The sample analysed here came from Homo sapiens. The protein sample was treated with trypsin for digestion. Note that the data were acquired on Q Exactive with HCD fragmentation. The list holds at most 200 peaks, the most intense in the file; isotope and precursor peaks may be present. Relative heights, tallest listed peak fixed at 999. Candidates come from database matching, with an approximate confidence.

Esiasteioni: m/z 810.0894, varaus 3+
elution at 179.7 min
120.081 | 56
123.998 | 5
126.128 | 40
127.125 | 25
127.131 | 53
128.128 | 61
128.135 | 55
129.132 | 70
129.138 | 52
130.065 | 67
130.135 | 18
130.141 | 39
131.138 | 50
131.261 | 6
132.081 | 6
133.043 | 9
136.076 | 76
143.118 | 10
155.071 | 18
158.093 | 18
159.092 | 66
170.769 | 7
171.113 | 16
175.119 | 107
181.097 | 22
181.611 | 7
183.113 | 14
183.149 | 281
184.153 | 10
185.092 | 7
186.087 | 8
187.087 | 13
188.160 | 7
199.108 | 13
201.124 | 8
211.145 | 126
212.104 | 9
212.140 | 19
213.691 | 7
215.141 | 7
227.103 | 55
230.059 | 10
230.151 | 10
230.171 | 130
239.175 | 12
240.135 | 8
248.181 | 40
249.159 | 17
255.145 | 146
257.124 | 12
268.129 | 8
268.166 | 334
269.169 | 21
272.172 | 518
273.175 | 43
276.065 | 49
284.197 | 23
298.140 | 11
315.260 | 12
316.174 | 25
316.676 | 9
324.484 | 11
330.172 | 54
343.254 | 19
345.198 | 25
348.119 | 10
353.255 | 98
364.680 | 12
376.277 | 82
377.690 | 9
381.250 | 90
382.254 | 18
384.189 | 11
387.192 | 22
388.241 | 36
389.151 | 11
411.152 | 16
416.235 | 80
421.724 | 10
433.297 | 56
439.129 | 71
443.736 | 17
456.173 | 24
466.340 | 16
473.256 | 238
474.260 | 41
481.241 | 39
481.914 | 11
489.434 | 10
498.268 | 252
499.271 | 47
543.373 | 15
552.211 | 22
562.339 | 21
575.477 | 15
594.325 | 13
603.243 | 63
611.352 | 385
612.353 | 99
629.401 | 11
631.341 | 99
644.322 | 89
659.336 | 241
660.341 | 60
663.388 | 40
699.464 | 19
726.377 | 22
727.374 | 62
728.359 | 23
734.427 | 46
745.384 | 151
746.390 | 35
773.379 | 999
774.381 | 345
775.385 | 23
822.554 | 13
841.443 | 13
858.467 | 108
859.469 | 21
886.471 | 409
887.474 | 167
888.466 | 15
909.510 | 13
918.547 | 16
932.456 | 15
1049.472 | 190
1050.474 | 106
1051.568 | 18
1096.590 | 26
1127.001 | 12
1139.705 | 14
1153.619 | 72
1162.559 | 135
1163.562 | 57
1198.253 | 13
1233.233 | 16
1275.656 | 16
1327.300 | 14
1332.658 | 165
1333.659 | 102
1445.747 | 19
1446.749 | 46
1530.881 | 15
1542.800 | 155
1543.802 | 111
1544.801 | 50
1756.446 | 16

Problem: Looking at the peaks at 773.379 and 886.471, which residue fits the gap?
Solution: Peak-to-peak difference 113.092; matches leucine or isoleucine (L/I), residue mass 113.084.

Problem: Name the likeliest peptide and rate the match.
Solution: [TMT6plex]-S[Formyl]AGWNIPIGLLYC[Carbamidomethyl]DLPEPR
Confidence: 90%
Other candidates: none close

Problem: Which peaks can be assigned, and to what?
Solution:
mz,ion
175.119,y1 +R
272.172,y2 +P
498.268,y4 +PE
611.352,y5 +L
726.377,y6 +D
1049.472,y8 +YC[Carbamidomethyl]
1162.559,y9 +L
1332.658,y11 +GL
1445.747,y12 +I
1542.800,y13 +P
345.198,b1 +[TMT6plex]-S[Formyl]
416.235,b2 +A
473.256,b3 +G
659.336,b4 +W
773.379,b5 +N
886.471,b6 +I
1096.590,b8 +PI
1153.619,b9 +G
158.093,y1-NH3
255.145,y2-NH3
384.189,y3-NH3
481.241,y4-NH3
594.325,y5-NH3
388.241,a2
631.341,a4
745.384,a5
858.467,a6
143.118,IG-CO internal
171.113,IG internal
183.149,IP-CO internal
199.108,PE-CO internal
211.145,IP internal
227.103,PE internal
268.166,PIG internal
276.065,C[Carbamidomethyl]D internal
284.197,IGL internal
381.250,IPIG internal
389.151,C[Carbamidomethyl]DL internal
439.129,YC[Carbamidomethyl]D internal
552.211,LYC[Carbamidomethyl]D internal
133.043,imm(C(cam))
136.076,imm(Y)
159.092,imm(W)
230.171,whole tag
126.128,tag reporter
127.125,tag reporter
127.131,tag reporter
128.128,tag reporter
128.135,tag reporter
129.132,tag reporter
129.138,tag reporter
130.135,tag reporter
130.141,tag reporter
131.138,tag reporter
184.153,IP-CO internal M+1
269.169,PIG internal M+1
273.175,y2 M+1
382.254,IPIG internal M+1
474.260,b3 M+1
499.271,y4 M+1
612.353,y5 M+1
660.341,b4 M+1
746.390,a5 M+1
774.381,b5 M+1
775.385,b5 M+2
859.469,a6 M+1
887.474,b6 M+1
1050.474,y8 M+1
1163.562,y9 M+1
1333.659,y11 M+1
1543.802,y13 M+1
1544.801,y13 M+2